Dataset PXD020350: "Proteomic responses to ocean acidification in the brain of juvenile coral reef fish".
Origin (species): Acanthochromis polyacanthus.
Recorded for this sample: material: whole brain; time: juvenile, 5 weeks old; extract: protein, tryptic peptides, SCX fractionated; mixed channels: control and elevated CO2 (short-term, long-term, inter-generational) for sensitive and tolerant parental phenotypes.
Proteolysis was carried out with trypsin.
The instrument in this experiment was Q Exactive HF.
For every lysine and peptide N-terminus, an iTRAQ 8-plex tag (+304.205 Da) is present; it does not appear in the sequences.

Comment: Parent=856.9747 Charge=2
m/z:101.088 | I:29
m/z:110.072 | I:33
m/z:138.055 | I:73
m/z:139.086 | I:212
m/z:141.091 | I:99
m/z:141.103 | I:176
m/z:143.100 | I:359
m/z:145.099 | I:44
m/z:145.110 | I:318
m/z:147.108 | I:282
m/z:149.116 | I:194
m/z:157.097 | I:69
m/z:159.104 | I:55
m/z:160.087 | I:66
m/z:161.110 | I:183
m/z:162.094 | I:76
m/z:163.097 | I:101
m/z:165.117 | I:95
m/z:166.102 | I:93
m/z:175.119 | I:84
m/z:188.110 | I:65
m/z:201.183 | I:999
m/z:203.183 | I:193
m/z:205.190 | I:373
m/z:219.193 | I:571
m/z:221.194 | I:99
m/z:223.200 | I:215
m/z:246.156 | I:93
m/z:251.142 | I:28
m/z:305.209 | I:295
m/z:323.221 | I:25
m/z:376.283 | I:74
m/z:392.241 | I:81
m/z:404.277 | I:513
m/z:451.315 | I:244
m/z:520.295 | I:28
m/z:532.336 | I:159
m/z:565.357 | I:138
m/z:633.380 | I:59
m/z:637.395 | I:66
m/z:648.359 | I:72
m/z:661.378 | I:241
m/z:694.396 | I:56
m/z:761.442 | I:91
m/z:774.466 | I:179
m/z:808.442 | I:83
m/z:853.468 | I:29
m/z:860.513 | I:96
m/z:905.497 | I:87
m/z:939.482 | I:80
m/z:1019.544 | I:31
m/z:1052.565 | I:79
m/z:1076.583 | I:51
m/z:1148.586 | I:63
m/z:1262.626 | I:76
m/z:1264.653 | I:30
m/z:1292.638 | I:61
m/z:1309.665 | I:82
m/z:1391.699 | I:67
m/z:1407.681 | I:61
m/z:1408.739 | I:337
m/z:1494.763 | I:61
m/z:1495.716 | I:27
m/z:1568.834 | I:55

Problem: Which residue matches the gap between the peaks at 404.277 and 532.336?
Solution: Gap 128.059: glutamine (Q), residue mass 128.059.

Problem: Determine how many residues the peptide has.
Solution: Residue count: 9.

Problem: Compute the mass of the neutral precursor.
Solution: Using (m/z − 1.00728) × 2, the mass is 1711.935 Da.

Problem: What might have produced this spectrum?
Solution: VQELMNENK
Reliability: 99%

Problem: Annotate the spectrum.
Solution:
305.21,tag ion
376.28,a_1
404.28,b_1
451.32,y_1
532.34,b_2
565.36,y_2
633.38,a_3
661.38,b_3
694.40,y_3
774.47,b_4
808.44,y_4
905.50,b_5
939.48,y_5
1019.54,b_6
1052.57,y_6
1148.59,b_7
1262.63,b_8
1292.64,y_8-NH3
1309.67,y_8

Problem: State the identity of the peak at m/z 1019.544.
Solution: The signal at m/z 1019.544 corresponds to b_6, namely the first 6 residues (VQELMN), charge 1+.

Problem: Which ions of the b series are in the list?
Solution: b1, b2, b3, b4, b5, b6, b7 and b8.

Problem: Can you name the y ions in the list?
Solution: y1, y2, y3, y4, y5, y6 and y8.

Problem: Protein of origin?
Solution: Kinectin 1 (A0A3Q1G0Z5), residues 634 to 642 (other genes whose proteins hold it: 2).